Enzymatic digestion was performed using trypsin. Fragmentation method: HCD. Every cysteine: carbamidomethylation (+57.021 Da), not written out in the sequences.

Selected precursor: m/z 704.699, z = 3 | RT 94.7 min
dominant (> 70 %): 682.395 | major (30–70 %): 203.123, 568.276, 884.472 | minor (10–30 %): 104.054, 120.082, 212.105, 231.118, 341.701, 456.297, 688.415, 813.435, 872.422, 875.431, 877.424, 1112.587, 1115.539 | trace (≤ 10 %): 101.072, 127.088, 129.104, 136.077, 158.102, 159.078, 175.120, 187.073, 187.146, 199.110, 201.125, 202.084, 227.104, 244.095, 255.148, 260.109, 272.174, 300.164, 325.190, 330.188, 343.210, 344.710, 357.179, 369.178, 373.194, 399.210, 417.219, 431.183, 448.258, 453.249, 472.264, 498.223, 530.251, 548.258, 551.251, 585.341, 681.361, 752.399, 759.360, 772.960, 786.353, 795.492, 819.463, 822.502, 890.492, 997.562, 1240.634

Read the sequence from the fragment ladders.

A neutral mass of 2111.075 Da follows from the precursor at m/z 704.699 with charge 3+.

The y series is read from the C-terminus and starts from water plus a proton (19.018):
y1 175.120: +156.102 = R
y2 272.174: +97.054 = P
y3 343.210: +71.036 = A
y4 456.297: +113.087 = L/I
y5 585.341: +129.044 = E
y6 682.395: +97.054 = P
y7 813.435: +131.040 = M
y8 884.472: +71.037 = A
y9 997.562: +113.090 = L/I
y10 1112.587: +115.025 = D
y11 1240.634: +128.047 = Q
From the last y ion up to MH+: 871.45 = unidentified residues

Beginning at a proton (1.007), read the b ions from the N-terminus:
b2 231.118: +230.111 = a gap that fits M + V (order open)
b3 330.188: +99.070 = V
b4 417.219: +87.031 = S
b5 548.258: +131.039 = M
b7 759.360: +211.102 = a gap that fits N + P (order open)
b ion 1115.539: +356.179 = unidentified residues

Between the cleavages of b 759.360 and y 1240.634, by the precursor mass: 113.10 = L/I

Sequence with mass gaps: (230.111 Da)VSM(211.102 Da)LQDLAMPELAPR. Read L as L or I.

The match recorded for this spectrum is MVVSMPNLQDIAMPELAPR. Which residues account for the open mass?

- MV: calculated 230.109, observed 230.111
- PN: calculated 211.096, observed 211.102
The peptide's calculated mass is 2111.058 Da.

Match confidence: 99%
Annotation:
mz,ion
101.072,Imm-Q
104.054,Imm-M
175.120,y1+
199.110,int. PE-CO
203.123,a2+
212.105,int. PN
227.104,int. PE
231.118,b2+
244.095,int. QD
255.148,y2-NH3+
272.174,y2+
325.190,int. PNL
330.188,b3+
341.701,y6++
343.210,y3+
357.179,int. LQD
399.210,b4-H2O+
417.219,b4+
453.249,int. PNLQ
456.297,y4+
530.251,b5-H2O+
548.258,b5+
568.276,int. PNLQD
585.341,y5+
681.361,int. PNLQDI
682.395,y6+
759.360,b7+
813.435,y7+
884.472,y8+
997.562,y9+
1112.587,y10+
1115.539,b10+
1240.634,y11+